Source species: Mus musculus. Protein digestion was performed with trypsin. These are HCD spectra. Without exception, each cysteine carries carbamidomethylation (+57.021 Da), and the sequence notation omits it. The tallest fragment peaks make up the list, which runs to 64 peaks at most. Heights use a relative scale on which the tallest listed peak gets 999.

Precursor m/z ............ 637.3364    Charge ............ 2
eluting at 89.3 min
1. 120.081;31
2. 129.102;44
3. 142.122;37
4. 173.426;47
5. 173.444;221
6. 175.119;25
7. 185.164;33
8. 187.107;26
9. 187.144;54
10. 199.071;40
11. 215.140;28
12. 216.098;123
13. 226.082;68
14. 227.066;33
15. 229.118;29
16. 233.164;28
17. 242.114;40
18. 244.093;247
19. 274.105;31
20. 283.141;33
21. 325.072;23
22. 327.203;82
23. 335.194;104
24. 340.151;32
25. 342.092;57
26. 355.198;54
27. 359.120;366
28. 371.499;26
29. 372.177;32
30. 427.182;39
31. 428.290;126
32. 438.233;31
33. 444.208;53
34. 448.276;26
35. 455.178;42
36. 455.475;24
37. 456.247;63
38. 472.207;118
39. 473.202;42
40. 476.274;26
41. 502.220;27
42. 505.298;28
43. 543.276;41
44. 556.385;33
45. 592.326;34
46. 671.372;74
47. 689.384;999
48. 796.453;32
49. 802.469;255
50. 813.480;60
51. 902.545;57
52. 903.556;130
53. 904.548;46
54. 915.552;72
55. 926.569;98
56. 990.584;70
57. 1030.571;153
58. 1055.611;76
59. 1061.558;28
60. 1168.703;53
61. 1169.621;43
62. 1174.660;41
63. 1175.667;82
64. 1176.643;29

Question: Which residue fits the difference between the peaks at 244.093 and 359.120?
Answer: gap=115.027; residue=aspartate (D); residue mass=115.027

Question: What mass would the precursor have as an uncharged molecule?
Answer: Applying (m/z − 1.00728) × 2 yields 1272.658 Da.

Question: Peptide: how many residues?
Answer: Residue count: 12.

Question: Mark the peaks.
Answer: y7 (689.38), b3 (359.12), y8 (802.47), b2 (244.09), y10 (1030.57), a2 (216.10), b4 (472.21), y3 (335.19), y7-H2O (671.37), y9 (915.55), b2-H2O (226.08), internal PSGIT (456.25), b3-NH3 (342.09), internal LPSG (355.20), a4 (444.21), y1-H2O (129.10), b4-NH3 (455.18), internal PSGITS (543.28), internal PSG (242.11), y6 (592.33), b2-NH3 (227.07), internal DL (229.12), y5 (505.30), y4 (448.28)

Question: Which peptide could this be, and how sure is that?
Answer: NEDLLPSGITSK, very strong
Probable co-eluting peptide: LTGDVEELEIQEKPALK (3+), giving b2 (215.14), y4 (428.29), y5 (556.39), y7 (813.48), y8 (926.57), y9 (1055.61), y10 (1168.70)